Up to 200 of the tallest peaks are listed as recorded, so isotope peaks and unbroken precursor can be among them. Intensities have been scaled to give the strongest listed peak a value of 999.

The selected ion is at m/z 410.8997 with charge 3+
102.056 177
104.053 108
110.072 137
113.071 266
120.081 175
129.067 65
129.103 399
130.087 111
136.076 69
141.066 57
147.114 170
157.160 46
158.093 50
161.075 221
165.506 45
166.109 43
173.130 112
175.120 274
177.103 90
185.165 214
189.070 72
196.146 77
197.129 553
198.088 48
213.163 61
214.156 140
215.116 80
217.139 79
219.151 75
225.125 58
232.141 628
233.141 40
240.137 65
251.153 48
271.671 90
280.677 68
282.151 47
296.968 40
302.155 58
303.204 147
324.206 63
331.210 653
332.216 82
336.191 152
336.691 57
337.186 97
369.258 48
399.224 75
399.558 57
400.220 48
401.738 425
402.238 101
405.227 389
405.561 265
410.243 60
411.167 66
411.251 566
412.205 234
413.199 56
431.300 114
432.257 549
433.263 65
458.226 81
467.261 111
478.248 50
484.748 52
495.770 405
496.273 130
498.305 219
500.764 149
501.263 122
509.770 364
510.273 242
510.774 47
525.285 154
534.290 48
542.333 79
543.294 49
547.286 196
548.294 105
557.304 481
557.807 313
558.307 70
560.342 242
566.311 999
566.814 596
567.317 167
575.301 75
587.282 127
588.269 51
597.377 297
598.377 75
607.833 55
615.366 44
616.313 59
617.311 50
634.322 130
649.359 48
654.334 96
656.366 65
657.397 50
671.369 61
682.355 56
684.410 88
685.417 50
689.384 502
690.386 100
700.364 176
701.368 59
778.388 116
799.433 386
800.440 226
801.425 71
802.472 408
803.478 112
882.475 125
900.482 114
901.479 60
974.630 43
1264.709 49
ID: VLRLDSDTVGR
Est. probability: 0.99
Runners-up: none
Modifications: none
Molecular formula: C51H91N17O18
Calculated monoisotopic mass: 1229.6728 Da
Precursor error: +3.6 ppm
Explained intensity: 48%
Backbone bonds with an ion: 9 of 10
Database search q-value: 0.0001
From protein: Replication restart protein PriA (priA, A0A1M6BQB5)
Residues: 510-520
Measured neutral mass: 1229.677 Da
Peak assignments:
- y10^2, 566.311
- y3, 331.210
- y2, 232.141
- y10^2 M+1, 566.814
- y4, 432.257
- y10-H2O^2, 557.304
- p-NH3^3, 405.227
- b7, 799.433
- y9^2, 509.770
- y10-H2O^2 M+1, 557.807
- b5, 597.377
- y1, 175.120
- p-NH3^3 M+1, 405.561
- y9^2 M+1, 510.273
- b7 M+1, 800.440
- int. LRLD, 498.305
- a2, 185.165
- y5, 547.286
- y10^2 M+2, 567.317
- y9-H2O^2, 500.764
- y6, 634.322
- b8-H2O, 882.475
- y9-H2O^2 M+1, 501.263
- b8, 900.482
- y5 M+1, 548.294
- b6, 684.410
- y3 M+1, 332.216
- y2-NH3, 215.116
- b5 M+1, 598.377
- y10-H2O^2 M+2, 558.307
- y4 M+1, 433.263
- b2, 213.163
- b8 M+1, 901.479
- y6-H2O, 616.313
- y1-NH3, 158.093
- b6 M+1, 685.417
- b7^2, 400.220
- b3, 369.258
- y9^2 M+2, 510.774
- y3^2, 166.109
Likely interfering peptide: QLGMLEEKGVK, 3+, precursor 411.23. Ions: y1 147.114, y3 303.204, y4 431.300, y5 560.342, y6 689.384, y7 802.472

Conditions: The material is from Desulfofundulus sp. TPOSR. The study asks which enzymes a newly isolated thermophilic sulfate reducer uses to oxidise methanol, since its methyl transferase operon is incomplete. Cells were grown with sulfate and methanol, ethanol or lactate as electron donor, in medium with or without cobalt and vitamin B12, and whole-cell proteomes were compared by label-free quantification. Recorded for this sample: strain: TPOSR (DSM 110707); genome: GCF_011393055.1; material: cells; treatment: lactate (20 mM) as electron donor; time: mid-exponential phase. Protein cleavage by trypsin. The mass spectrometer used was Orbitrap Exploris 480, with HCD as the fragmentation method.